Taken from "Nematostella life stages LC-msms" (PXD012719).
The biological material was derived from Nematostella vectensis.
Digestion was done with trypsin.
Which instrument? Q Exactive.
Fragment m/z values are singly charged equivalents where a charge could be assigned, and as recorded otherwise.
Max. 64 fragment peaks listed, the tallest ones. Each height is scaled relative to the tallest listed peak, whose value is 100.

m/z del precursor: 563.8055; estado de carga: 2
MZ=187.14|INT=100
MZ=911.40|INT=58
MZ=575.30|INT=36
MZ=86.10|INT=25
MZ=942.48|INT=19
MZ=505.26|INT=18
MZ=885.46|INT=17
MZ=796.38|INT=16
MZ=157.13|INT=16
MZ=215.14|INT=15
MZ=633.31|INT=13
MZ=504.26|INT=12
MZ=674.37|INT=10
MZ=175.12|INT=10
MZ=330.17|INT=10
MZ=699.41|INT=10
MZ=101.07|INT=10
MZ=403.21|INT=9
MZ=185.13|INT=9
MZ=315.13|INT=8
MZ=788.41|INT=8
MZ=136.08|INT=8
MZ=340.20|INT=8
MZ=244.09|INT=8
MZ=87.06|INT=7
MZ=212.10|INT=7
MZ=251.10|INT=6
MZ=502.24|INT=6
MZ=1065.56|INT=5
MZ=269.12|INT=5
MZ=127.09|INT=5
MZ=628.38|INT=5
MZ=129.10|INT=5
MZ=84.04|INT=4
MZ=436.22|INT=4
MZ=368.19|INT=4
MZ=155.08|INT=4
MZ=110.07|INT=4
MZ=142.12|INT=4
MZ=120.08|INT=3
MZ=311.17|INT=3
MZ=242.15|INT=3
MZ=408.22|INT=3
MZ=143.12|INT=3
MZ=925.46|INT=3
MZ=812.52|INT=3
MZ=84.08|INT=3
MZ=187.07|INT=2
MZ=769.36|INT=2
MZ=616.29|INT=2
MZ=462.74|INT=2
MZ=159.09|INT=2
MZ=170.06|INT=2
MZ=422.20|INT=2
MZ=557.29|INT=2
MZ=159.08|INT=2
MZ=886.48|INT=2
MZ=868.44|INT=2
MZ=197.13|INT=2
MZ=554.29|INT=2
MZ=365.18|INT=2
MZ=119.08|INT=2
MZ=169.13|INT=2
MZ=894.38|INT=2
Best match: ALGPNVATPMR
Match probability: 99%
Could also be: none in contention
Modified residues: none; Monoisotopic mass: 1125.5965 Da; Backbone bonds with an ion: 8 of 10; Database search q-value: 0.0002; Measured neutral mass: 1125.596 Da
Fragment assignments: 86.10 -> immonium L/I; 87.06 -> immonium N; 157.13 -> a2; 175.12 -> y1; 185.13 -> b2; 242.15 -> b3; 269.12 -> GPN internal; 311.17 -> PNV internal; 368.19 -> GPNV internal; 403.21 -> y3; 436.22 -> b5-NH3; 462.74 -> y9-H2O^2; 504.26 -> y4; 557.29 -> y5-H2O; 575.30 -> y5; 674.37 -> y6; 788.41 -> y7; 868.44 -> y8-NH3; 885.46 -> y8; 925.46 -> y9-NH3; 942.48 -> y9